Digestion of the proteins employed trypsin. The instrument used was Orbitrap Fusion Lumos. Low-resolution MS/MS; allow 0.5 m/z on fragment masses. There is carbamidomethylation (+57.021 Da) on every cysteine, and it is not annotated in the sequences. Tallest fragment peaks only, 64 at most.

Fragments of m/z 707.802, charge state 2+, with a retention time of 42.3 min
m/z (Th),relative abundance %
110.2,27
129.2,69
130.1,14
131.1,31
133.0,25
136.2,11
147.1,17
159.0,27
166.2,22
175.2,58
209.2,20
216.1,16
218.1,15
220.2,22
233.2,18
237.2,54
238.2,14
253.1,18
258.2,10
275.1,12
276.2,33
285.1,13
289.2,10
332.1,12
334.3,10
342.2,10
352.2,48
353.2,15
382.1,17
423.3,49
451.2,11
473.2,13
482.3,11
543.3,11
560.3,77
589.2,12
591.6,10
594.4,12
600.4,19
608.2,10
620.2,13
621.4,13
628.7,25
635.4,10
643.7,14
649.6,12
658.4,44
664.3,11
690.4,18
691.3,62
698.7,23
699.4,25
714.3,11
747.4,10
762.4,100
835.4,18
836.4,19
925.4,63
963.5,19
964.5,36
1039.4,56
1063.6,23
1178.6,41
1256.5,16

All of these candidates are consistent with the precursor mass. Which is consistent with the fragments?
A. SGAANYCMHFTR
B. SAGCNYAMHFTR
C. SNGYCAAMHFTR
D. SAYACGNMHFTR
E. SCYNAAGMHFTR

B, namely SAGCNYAMHFTR. The matched b and y ions number 9 for A, 15 for B, 8 for C, 9 for D and 6 for E.

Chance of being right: 99%
Peak identities: y6 (762.4); y4 (560.3); y7 (925.4); y5 (691.3); y1 (175.2); y8 (1039.4); y3 (423.3); y2 (276.2); a2 (131.1); H immonium (110.2); b2 (159.0); precursor-H2O^2 (698.7); y9^2 (600.4); b3 (216.1); y10 (1256.5); b5-NH3 (473.2); y4-NH3 (543.3); Y immonium (136.2); y11^2 (664.3)